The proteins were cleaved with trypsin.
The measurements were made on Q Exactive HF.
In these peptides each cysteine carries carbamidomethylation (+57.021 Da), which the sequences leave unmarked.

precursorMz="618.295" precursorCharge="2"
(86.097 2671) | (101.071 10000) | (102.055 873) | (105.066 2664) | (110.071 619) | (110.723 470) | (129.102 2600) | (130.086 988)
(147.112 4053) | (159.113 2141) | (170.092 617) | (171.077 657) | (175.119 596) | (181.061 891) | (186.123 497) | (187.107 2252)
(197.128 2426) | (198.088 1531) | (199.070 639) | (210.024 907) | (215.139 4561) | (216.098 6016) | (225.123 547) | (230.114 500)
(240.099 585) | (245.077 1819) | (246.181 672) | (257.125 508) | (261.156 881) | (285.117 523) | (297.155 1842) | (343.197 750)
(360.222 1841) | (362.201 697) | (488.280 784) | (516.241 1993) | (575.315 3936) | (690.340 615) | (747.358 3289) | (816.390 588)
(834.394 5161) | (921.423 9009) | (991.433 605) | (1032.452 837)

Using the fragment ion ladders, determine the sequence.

The precursor ion at m/z 618.295 carries charge 2+, so its neutral mass is 1234.575 Da.

y ions in order from the C-terminus, measured from water plus a proton (19.018):
y1 147.112: +128.094 = K
y2 246.181: +99.069 = V
y3 360.222: +114.041 = N
y? 488.280: +128.058 = possibly Q, or A + G (order not shown)
y? 575.315: +87.035 = S
y? 690.340: +115.025 = D
y? 747.358: +57.018 = G
y? 834.394: +87.036 = S
y? 921.423: +87.029 = S
Delta (MH+ - last y): 314.16 = possibly K + W (order not shown)

That gives [314.16]SSGDS[128.058]NVK; these steps do not settle the rest.

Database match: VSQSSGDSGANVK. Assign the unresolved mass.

The gap of 314.16 is VSQ, calculated 314.159.
The gap of 128.058 is GA, calculated 128.059.
Peptide mass: 1234.579 Da (calculated).

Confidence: 0.99
Peaks accounted for: y1 = 147.112; y2 = 246.181; y3 = 360.222; y5 = 488.280; y6 = 575.315; y7 = 690.340; y8 = 747.358; y9 = 834.394; y10 = 921.423; b2 = 187.107; y1-18 = 129.102; y1-17 = 130.086; y3-17 = 343.197; y9-18 = 816.390; y11-17 = 1032.452; y11-18^2+ = 516.241; b3-18 = 297.155; a2 = 159.113; int SQ-18 = 198.088; int SQ = 216.098; imm Q = 101.071